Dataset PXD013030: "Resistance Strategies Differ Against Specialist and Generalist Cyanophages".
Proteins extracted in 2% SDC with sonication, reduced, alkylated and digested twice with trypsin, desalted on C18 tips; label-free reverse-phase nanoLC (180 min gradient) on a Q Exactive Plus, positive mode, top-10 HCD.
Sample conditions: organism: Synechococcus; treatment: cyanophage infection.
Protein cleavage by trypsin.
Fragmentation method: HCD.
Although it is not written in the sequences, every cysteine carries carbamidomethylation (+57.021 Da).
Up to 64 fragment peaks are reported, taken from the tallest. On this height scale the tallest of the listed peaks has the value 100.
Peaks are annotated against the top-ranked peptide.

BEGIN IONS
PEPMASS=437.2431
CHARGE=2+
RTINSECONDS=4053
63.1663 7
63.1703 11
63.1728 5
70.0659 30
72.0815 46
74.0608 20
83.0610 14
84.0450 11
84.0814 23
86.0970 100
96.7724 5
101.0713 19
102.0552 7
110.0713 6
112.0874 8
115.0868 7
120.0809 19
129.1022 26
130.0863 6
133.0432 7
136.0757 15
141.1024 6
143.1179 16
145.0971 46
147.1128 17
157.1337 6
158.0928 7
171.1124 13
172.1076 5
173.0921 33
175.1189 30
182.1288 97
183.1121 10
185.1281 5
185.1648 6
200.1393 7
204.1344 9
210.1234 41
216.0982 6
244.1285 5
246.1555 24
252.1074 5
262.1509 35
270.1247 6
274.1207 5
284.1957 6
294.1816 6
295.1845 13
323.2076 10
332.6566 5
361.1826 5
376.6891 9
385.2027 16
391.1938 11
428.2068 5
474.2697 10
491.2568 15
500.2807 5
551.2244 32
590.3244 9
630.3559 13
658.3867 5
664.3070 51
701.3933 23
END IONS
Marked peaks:
- 175.1189: y1+
- 246.1555: y2+
- 361.1826: y3+
- 474.2697: y4+
- 630.3559: y6+
- 701.3933: y7+
- 173.0921: b2+
- 244.1285: b3+
- 158.0928: y1-NH3+
- 74.0608: a1+
- 145.0971: a2+
- 72.0815: imm. V
- 86.0970: imm. L/I
- 112.0874: imm. R-NH3
Peptide matches:
* TAAGVLDAR (secure)
Chemical formula: C36H64N12O13; Calculated mass: 872.4716 Da; Cleavages seen: 6 of 8; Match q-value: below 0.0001; Precursor neutral mass: 872.472 Da; Residues the ladder does not order: T1-A2, G4-V5